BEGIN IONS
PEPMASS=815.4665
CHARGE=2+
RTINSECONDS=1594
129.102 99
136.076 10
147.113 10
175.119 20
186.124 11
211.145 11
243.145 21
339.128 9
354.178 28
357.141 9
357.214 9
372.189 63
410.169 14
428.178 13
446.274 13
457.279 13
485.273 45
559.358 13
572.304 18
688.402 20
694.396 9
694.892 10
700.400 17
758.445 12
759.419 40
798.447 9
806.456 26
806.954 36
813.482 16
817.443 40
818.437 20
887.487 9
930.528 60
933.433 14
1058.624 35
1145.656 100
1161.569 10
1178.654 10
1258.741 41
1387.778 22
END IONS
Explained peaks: 175.12 -> y1, 446.27 -> y4, 559.36 -> y5, 688.40 -> y6, 817.44 -> y7, 930.53 -> y8, 1058.62 -> y9, 1145.66 -> y10, 1258.74 -> y11, 1387.78 -> y12, 694.40 -> y12++, 758.45 -> y13++, 243.15 -> b3, 372.19 -> b4, 485.27 -> b5, 572.30 -> b6, 700.40 -> b7, 813.48 -> b8, 354.18 -> b4-H2O, 457.28 -> a5, 806.46 -> parent-H2O++, 806.95 -> parent-NH3++, 186.12 -> internal-GK, 694.89 -> y12++ 13C
Peptide call: GGKEISKLEEITGLR [secure, 99%]
PTMs: none; Error: +5.3 ppm; Explained intensity: 70%; Protein: Hypothetical nucleotide binding protein (MMP0281, Q6M0I9); Residues: 520-534; Order not shown by the fragments: T12-L14

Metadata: Organisms in this study: Nitratidesulfovibrio vulgaris str. Hildenborough and Methanococcus maripaludis S2. The digest was prepared with trypsin. For these measurements the instrument was Orbitrap Exploris 480 and fragmentation was done by HCD.